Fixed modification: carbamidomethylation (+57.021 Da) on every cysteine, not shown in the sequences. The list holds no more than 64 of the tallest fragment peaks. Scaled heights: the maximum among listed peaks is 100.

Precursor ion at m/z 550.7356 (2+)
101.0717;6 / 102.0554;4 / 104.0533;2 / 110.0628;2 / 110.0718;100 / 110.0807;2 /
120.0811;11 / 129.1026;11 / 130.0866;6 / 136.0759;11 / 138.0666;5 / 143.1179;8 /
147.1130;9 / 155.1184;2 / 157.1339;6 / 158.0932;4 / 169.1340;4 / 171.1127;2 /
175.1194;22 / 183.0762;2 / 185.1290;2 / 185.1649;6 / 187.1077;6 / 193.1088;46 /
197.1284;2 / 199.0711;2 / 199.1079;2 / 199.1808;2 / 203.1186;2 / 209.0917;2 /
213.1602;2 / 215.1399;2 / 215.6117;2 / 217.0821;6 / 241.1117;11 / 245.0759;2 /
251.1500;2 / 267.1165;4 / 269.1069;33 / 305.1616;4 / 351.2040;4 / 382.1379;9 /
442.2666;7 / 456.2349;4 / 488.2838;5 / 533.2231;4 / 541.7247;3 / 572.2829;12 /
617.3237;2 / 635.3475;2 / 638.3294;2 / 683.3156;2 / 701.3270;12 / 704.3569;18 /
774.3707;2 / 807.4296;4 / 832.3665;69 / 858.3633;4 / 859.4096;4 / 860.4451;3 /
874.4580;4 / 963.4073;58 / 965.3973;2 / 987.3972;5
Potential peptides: {"HMMESYFR": "99%"}
Modified residues: none
Molecular formula: C48H69N13O13S2
Matched intensity: 63%
Bond coverage: 5 of 7
Protein match: Prolyl 3-hydroxylase 1 (P3H1, Q6JHU8)
Position in protein: 540-547
Species: Gallus gallus
Peaks accounted for:
110.07  immonium H
832.37  y6
963.41  y7
269.11  b2
175.12  y1
572.28  y4
701.33  y5
136.08  immonium Y
120.08  immonium F
241.11  a2
382.14  b3-H2O
217.08  int. ES
102.06  immonium E
158.09  y1-NH3
305.16  y2-NH3
104.05  immonium M
199.07  int. ES-H2O
683.32  y5-H2O

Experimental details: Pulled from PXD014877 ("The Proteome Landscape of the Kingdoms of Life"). Recorded for this sample: organism: Gallus gallus; fraction: high-pH fraction 7. Protease for the digest: trypsin. Instrument: Q Exactive; fragmentation: HCD.